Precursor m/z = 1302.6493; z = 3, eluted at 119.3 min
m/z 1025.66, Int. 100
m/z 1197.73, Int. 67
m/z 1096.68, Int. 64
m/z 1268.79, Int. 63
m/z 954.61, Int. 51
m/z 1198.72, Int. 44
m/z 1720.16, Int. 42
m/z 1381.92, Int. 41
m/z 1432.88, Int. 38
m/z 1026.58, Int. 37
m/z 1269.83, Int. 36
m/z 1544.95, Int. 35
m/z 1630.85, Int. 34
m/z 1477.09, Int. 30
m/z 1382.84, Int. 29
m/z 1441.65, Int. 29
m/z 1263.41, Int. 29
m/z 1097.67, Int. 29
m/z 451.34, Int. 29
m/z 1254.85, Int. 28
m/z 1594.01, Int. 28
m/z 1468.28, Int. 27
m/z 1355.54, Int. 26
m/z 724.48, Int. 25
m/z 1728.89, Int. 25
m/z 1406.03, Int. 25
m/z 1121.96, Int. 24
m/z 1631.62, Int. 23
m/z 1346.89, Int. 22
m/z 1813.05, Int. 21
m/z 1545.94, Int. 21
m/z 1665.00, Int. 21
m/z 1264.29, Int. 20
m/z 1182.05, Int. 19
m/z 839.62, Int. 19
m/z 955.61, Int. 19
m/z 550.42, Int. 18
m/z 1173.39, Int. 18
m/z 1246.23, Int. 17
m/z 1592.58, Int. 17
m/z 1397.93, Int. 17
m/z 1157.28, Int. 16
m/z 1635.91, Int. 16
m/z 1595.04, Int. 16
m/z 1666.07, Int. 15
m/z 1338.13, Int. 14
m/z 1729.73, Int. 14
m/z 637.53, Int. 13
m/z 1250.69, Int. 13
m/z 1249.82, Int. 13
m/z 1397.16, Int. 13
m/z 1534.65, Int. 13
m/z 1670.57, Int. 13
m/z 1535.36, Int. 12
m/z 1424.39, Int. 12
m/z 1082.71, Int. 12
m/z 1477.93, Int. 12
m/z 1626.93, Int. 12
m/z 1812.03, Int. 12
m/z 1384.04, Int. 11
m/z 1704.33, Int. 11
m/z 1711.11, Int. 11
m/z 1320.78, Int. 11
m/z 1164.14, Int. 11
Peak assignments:
451.34,y(1) +K(+304.21)
550.42,y(2) +V
637.53,y(3) +S
724.48,y(4) +S
839.62,y(5) +D
954.61,y(6) +D
1025.66,y(7) +A
1096.68,y(8) +A
1197.73,y(9) +T
1268.79,y(10) +A
1381.92,y(11) +L
1544.95,y(12) +Y
1121.96,y(18) 2+
1157.28,y(19) 2+ +A
1704.33,y(30) 2+
1082.71,b(11)
1594.01,b(16)
1665.00,b(17) +A
1812.03,b(18) +F
1182.05,b(23) 2+
1263.41,b(24) 2+ +Y
1406.03,b(27) 2+ +LAT
1477.09,b(29) 2+ +AA
1534.65,b(30) 2+ +D
1250.69,y(10)-H2O
1355.54,b(26) 2+ or y(23)-H2O 2+
1441.65,y(25) 2+ or b(28) 2+
955.61,y(6) isotope
1026.58,y(7) isotope
1097.67,y(8) isotope
1198.72,y(9) isotope
1269.83,y(10) isotope
1382.84,y(11) isotope
1545.94,y(12) isotope
1595.04,b(16) isotope
1666.07,b(17) isotope
Proposed peptides:
1. TNVANFPGHSGPITSIAFSENGYYLATAADDSSVK(+304.21): near certain
Modifications: a TMTpro tag on K35
Elemental formula: C167[13C]7H262N42[15N]2O58
Calculated monoisotopic mass: 3904.9080 Da
Precursor error: +4.6 ppm
Bond coverage: 17 of 34
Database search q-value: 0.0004
Organism: Homo sapiens
Residues the ladder does not order: T1-N5, F6-G11, P12-I16, S19-Y23

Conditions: The material is from Homo sapiens. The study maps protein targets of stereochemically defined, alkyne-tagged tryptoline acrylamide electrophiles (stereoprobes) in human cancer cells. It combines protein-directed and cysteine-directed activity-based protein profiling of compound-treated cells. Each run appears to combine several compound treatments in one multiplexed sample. Sample details: strain: Ramos; material: cells. Proteins were cut into peptides with trypsin. Fragmentation type: CID. Low-resolution MS/MS; allow 0.5 m/z on fragment masses.